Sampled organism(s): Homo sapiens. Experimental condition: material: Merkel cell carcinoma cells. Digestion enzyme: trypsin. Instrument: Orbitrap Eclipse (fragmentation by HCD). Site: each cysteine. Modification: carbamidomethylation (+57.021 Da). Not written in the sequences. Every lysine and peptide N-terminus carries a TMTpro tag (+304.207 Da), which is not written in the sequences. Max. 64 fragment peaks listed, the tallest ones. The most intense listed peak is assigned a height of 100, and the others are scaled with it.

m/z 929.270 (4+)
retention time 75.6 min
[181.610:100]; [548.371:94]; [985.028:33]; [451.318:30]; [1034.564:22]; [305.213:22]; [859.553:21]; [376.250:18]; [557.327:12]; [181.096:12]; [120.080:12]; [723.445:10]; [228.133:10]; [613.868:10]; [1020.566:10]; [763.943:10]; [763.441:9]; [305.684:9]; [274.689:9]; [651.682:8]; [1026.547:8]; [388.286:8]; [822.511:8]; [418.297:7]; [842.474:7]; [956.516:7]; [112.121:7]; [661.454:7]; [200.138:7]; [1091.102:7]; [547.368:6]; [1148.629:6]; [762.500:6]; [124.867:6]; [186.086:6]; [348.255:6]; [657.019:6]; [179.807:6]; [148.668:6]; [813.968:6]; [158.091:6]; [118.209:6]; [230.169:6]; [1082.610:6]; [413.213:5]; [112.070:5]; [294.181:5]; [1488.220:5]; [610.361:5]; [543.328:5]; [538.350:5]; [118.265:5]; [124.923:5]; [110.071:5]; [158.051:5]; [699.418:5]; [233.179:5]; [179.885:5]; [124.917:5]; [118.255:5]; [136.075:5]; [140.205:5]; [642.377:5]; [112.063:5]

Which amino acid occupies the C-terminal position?
Lysine (K).

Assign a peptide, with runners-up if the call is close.
APHLVGPHLGLETGNGGGVINLNAFDPTLPK
Match probability: 99%

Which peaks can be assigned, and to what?
110.071	imm H
120.080	imm F
158.091	int(NA-CO)
186.086	int(NA)
200.138	int(IN-CO)
228.133	int(IN)
274.689	y2²⁺
305.213	cleaved tag
305.684	b3²⁺
348.255	a1
376.250	b1
413.213	int(NLNA)
451.318	y1
548.371	y2
557.327	b8²⁺
610.361	b3
613.868	b9²⁺
642.377	b10²⁺
657.019	b18³⁺
661.454	y3
723.445	b4
762.500	y4
763.441	b12²⁺
763.943	b12²⁺ 13C
813.968	b13²⁺
822.511	b5
842.474	b14²⁺
859.553	y5
956.516	b17²⁺
985.028	b18²⁺
1034.564	b19²⁺
1091.102	b20²⁺

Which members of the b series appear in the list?
b1, b3, b4, b5, b8, b9, b10, b12, b13, b14, b17, b18, b19 and b20.